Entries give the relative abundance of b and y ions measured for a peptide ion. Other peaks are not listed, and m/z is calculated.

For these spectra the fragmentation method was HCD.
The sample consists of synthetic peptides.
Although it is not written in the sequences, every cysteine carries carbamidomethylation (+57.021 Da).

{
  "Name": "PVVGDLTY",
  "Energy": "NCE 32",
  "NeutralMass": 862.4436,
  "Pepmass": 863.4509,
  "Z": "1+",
  "mz": [182.081, 197.128, 283.129, 296.197, 353.218, 396.213, 468.245, 581.329, 667.330, 682.377, 766.398],
  "intensity": [4, 100, 15, 36, 13, 2, 94, 19, 6, 11, 1],
  "label": ["y1", "b2", "y2", "b3", "b4", "y3", "b5", "b6", "y6", "b7", "y7"]
}

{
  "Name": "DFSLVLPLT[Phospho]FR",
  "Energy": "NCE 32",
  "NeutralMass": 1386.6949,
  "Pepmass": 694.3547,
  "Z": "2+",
  "mz": [175.119, 263.103, 322.187, 350.135, 357.173, 463.219, 562.287, 563.307, 713.338, 826.422, 925.491, 1038.575, 1125.607],
  "intensity": [21, 47, 43, 82, 6, 39, 25, 6, 100, 77, 44, 9, 12],
  "label": ["y1", "b2", "y2", "b3", "y5++", "b4", "b5", "y9++", "y5", "y6", "y7", "y8", "y9"]
}

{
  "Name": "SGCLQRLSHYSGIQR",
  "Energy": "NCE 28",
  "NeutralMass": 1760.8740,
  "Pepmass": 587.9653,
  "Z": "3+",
  "mz": [145.061, 175.119, 280.661, 303.178, 305.091, 351.671, 362.193, 408.213, 416.262, 418.175, 430.722, 451.729, 473.283, 474.238, 520.259, 530.780, 560.315, 601.790, 608.831, 672.860, 702.335, 723.378, 729.402, 809.418, 815.419, 837.928, 860.437, 902.451, 947.469, 1039.510, 1060.553],
  "intensity": [9, 38, 2, 4, 24, 7, 3, 2, 4, 2, 20, 8, 24, 3, 24, 4, 100, 11, 11, 31, 13, 93, 44, 26, 16, 12, 21, 46, 15, 16, 5],
  "label": ["b2", "y1", "y5++", "y2", "b3", "b6++", "y6++", "b7++", "y3", "b4", "y7++", "b8++", "y4", "y8++", "b9++", "y9++", "y5", "b10++", "y10++", "y11++", "b6", "y6", "y12++", "y13++", "b7", "y14++", "y7", "b8", "y8", "b9", "y9"]
}

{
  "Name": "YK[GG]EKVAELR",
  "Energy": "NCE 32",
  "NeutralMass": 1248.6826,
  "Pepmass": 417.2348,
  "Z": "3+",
  "mz": [136.074, 175.119, 244.645, 288.203, 294.179, 358.227, 406.208, 417.246, 422.748, 488.283, 535.251, 543.817, 587.351, 663.346, 715.446, 844.489],
  "intensity": [70, 16, 2, 51, 2, 4, 6, 38, 7, 100, 8, 15, 43, 2, 20, 27],
  "label": ["Y immonium", "y1", "y4++", "y2", "y5++", "y6++", "b2", "y3", "y7++", "y4", "b3", "y8++", "y5", "b4", "y6", "y7"]
}

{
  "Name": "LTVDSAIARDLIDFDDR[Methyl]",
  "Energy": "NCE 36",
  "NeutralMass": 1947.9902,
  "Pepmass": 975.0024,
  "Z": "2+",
  "mz": [189.135, 215.139, 304.162, 566.257, 587.304, 681.284, 760.889, 794.368, 907.452, 927.526, 1022.479, 1042.553, 1155.637, 1268.721, 1383.748, 1645.843, 1760.870],
  "intensity": [64, 11, 100, 38, 2, 7, 59, 3, 12, 3, 8, 14, 5, 2, 38, 23, 8],
  "label": ["y1", "b2", "y2", "y4", "b6", "y5", "y13++", "y6", "y7", "b9", "y8", "b10", "b11", "b12", "b13", "b15", "b16"]
}

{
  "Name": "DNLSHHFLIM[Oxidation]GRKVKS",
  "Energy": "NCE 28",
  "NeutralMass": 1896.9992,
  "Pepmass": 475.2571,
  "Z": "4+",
  "mz": [106.050, 230.077, 234.145, 343.161, 352.659, 398.906, 411.237, 444.592, 467.779, 490.278, 519.289, 524.321, 556.984, 594.998, 597.855, 666.384, 704.311, 734.914],
  "intensity": [14, 61, 5, 5, 4, 5, 2, 16, 18, 37, 100, 18, 96, 12, 19, 28, 4, 4],
  "label": ["y1", "b2", "y2", "b3", "b6++", "y10+++", "y7++", "y11+++", "y8++", "y12+++", "y13+++", "y9++", "y14+++", "y15+++", "y10++", "y11++", "b6", "y12++"]
}

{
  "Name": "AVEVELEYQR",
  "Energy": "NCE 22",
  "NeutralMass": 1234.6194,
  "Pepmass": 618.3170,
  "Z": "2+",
  "mz": [171.113, 175.119, 300.155, 303.178, 354.687, 399.224, 419.209, 466.241, 468.743, 528.266, 533.264, 582.798, 595.283, 708.367, 770.393, 837.410, 933.456, 936.479, 1061.515, 1065.521],
  "intensity": [76, 14, 81, 16, 1, 38, 4, 44, 5, 29, 45, 7, 60, 65, 14, 100, 5, 64, 5, 70],
  "label": ["b2", "y1", "b3", "y2", "y5++", "b4", "y6++", "y3", "y7++", "b5", "y8++", "y9++", "y4", "y5", "b7", "y6", "b8", "y7", "b9", "y8"]
}

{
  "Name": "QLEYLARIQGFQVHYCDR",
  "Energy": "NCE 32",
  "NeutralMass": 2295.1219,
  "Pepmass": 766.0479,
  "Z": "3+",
  "mz": [175.119, 242.150, 290.146, 371.193, 375.653, 425.187, 450.177, 562.751, 591.261, 613.240, 750.299, 789.883, 825.402, 849.367, 881.944, 963.476, 977.426, 1027.997, 1084.539, 1181.516, 1309.574],
  "intensity": [31, 20, 2, 13, 29, 5, 13, 2, 5, 40, 56, 7, 35, 31, 35, 53, 13, 100, 18, 9, 2],
  "label": ["y1", "b2", "y2", "b3", "y5++", "y6++", "y3", "y8++", "y9++", "y4", "y5", "y12++", "y13++", "y6", "y14++", "y15++", "y7", "y16++", "y17++", "y9", "y10"]
}

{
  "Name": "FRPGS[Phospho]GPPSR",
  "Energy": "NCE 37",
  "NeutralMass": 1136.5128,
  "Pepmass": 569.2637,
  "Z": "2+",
  "mz": [175.119, 262.151, 304.177, 359.204, 390.165, 417.679, 456.257, 458.251, 513.278, 834.351],
  "intensity": [100, 16, 82, 7, 5, 7, 29, 8, 56, 6],
  "label": ["y1", "y2", "b2", "y3", "b7++", "y8++", "y4", "b4", "y5", "y8"]
}

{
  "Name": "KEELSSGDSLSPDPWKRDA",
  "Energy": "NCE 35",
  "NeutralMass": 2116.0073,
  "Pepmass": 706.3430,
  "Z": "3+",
  "mz": [258.145, 338.182, 361.183, 386.709, 423.696, 444.222, 467.212, 489.278, 492.749, 500.271, 536.265, 567.270, 587.304, 592.807, 636.323, 674.336, 675.357, 722.347, 731.357, 765.863, 772.410, 809.379, 846.384, 865.921, 887.437, 930.442, 933.416, 984.490, 994.963, 1046.500, 1071.522, 1133.532, 1184.606],
  "intensity": [7, 2, 13, 63, 1, 6, 4, 15, 19, 6, 14, 3, 4, 1, 3, 3, 13, 1, 2, 3, 100, 5, 11, 2, 7, 3, 15, 21, 2, 4, 11, 2, 1],
  "label": ["b2", "y5++", "y3", "y6++", "b8++", "y7++", "b9++", "y4", "y8++", "b4", "y9++", "b11++", "b5", "y10++", "y11++", "b6", "y5", "y13++", "b7", "y14++", "y6", "y15++", "b8", "y16++", "y7", "y17++", "b9", "y8", "y18++", "b10", "y9", "b11", "y10"]
}